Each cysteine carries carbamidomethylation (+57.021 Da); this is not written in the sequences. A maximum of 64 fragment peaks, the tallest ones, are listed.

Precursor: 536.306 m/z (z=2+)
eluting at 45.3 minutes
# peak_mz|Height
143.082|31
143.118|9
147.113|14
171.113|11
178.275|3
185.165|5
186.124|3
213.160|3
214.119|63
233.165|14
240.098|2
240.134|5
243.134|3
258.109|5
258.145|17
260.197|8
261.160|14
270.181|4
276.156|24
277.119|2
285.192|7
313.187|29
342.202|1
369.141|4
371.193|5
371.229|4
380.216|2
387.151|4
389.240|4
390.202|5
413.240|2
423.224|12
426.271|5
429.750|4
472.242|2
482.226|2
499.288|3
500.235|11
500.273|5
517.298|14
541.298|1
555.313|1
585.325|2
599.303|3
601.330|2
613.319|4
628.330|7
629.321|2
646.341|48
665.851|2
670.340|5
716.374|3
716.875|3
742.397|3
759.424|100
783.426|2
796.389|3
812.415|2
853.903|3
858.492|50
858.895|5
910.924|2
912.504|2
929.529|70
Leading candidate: [+43.0058]-VAVLEQEIK [good]
Elemental formula: C47H82N12O16
Calculated monoisotopic mass: 1070.5972 Da
Share of listed intensity explained: 79%
Cleavages seen: 8 of 8
Neutral mass: 1070.597 Da
Order not fixed by the main ion series: none
Identified fragments: {"759.424": "y6", "929.529": "y8", "214.119": "b2", "858.492": "y7", "646.341": "y5", "143.082": "b1", "313.187": "b3", "147.113": "y1", "517.298": "y4", "171.113": "int. AV", "500.235": "int. LEQE", "143.118": "int. AV-CO", "260.197": "y2", "628.330": "y5-H2O", "285.192": "a3", "371.193": "int. LEQ", "500.273": "y4-NH3", "185.165": "int. VL-CO", "426.271": "b4", "258.109": "int. EQ", "387.151": "int. EQE", "389.240": "y3", "371.229": "y3-H2O", "369.141": "int. EQE-H2O", "429.750": "y7²⁺", "243.134": "int. LE", "499.288": "y4-H2O", "213.160": "int. VL", "186.124": "a2", "742.397": "y6-NH3", "812.415": "b7", "380.216": "y6²⁺", "240.098": "int. EQ-H2O", "629.321": "y5-NH3", "413.240": "int. AVLE", "912.504": "y8-NH3", "342.202": "int. VLE", "555.313": "b5"}

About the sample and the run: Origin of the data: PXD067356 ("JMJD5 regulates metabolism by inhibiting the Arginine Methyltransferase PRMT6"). Species in the dataset: Homo sapiens and Mus musculus. The sample: genotype: JMJD5 catalytically dead mutant. The sample was digested using trypsin. Tandem mass spectra were obtained on Orbitrap Fusion Lumos by means of HCD fragmentation.